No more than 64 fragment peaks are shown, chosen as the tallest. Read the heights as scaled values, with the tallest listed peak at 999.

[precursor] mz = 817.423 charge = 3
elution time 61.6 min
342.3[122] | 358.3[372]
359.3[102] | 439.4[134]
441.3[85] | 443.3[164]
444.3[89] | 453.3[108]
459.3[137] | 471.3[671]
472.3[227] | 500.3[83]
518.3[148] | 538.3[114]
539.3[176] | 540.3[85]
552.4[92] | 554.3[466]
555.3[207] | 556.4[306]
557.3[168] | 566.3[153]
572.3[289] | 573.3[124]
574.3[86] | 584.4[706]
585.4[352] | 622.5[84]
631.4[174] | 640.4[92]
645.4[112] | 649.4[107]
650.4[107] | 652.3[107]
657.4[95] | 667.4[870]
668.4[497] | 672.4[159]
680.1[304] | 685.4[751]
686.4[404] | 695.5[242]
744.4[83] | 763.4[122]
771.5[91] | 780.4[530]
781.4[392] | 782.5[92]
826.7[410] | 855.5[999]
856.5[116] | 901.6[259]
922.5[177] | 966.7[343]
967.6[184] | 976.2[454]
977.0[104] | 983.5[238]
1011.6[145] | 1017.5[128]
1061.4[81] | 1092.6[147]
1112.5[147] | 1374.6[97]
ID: EEAVAPTTPPVPSAEETLLTEIR
Probability correct: 90%
Also possible: -
Molecular formula: C107H176N26O39; Calculated mass: 2449.2588 Da; Bonds covered: 9 of 22; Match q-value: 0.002; Protein: Large-conductance mechanosensitive channel (mscL, Q88E23); Location: 105-127; Species: Pseudomonas putida; Order not shown by the fragments: E1-A3, P6-T8, P9-V11, P12-A14, E15-T17, E21-R23
Peak identities:
y18^2+ 976.2
y15^2+ 826.7
y12^2+ 680.1
b18-H2O^2+ 901.6
y5 or y11^2+ 631.4
y4 518.3
b11 1092.6
y19^2+ 1011.6
b20^2+ 1017.5
y9^2+ 552.4
b5 500.3
y6 744.4
y20^2+ 1061.4

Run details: Sample source (organism): Pseudomonas putida KT2440. Sample conditions: strain: KT2440; material: PHA granules; medium: M63 nitrogen-limited minimal medium with 15 mM sodium octanoate; time: 24 hours; extract: sucrose gradient granule isolation. The peptides come from proteins digested with trypsin. Which instrument and fragmentation? LTQ Orbitrap Velos and CID. Fragment tolerance: 0.5 m/z.